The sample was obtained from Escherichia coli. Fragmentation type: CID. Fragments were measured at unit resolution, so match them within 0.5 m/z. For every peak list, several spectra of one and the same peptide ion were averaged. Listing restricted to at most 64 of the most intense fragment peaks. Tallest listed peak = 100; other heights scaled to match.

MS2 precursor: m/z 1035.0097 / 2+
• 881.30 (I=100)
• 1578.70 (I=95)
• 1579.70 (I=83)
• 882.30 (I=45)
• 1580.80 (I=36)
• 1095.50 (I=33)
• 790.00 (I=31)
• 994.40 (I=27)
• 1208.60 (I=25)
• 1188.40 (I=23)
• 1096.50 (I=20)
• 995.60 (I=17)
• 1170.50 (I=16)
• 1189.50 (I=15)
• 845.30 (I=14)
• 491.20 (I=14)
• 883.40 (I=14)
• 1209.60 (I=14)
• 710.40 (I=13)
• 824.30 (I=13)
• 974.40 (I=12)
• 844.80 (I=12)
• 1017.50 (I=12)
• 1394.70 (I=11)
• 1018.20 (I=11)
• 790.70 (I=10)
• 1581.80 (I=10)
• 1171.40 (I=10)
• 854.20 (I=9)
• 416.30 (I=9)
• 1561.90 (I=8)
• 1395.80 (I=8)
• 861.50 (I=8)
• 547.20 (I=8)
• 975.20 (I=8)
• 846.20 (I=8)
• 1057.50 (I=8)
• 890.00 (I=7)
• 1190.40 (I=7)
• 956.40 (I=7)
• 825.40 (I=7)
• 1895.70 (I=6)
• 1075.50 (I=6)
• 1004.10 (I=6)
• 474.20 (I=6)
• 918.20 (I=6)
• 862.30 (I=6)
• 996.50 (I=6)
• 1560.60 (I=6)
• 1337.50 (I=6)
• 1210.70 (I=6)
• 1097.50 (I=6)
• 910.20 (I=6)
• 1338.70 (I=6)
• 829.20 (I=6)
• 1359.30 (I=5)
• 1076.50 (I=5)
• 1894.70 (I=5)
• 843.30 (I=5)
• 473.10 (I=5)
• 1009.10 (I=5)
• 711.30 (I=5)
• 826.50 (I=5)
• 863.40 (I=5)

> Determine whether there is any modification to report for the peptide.
No, none.

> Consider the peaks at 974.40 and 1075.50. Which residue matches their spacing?
The observed gap, 101.10, agrees with the residue mass of threonine (T), 101.05.

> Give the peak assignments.
416.30 y4; 473.10 b5-18; 474.20 b5-17; 491.20 b5; 547.20 y5; 710.40 y6; 711.30 y6 M+1; 790.00 y15^2+; 824.30 y7; 825.40 y7 M+1; 843.30 b9-18; 854.20 y16^2+; 861.50 b9; 881.30 y8; 882.30 y8 M+1; 918.20 y18^2+; 956.40 b10-18; 974.40 b10; 994.40 y9; 995.60 y9 M+1; 1057.50 b11-18; 1075.50 b11; 1076.50 b11 M+1; 1095.50 y10; 1096.50 y10 M+1; 1170.50 b12-18; 1171.40 b12-18 M+1; 1188.40 b12; 1189.50 b12 M+1; 1208.60 y11; 1209.60 y11 M+1; 1337.50 y12; 1338.70 y12 M+1; 1394.70 y13; 1395.80 y13 M+1; 1560.60 y15-18; 1578.70 y15; 1579.70 y15 M+1; 1894.70 b19; 1895.70 b19 M+1

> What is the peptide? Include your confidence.
FSGAQPSGELTIGNYMGALR
Probability: 99%

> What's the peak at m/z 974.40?
The peak at m/z 974.40 belongs to b10, i.e. the first 10 residues (FSGAQPSGEL), charge 1+.

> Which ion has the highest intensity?
That's y8 at m/z 881.30, in other words the last 8 residues (GNYMGALR), charge 1+.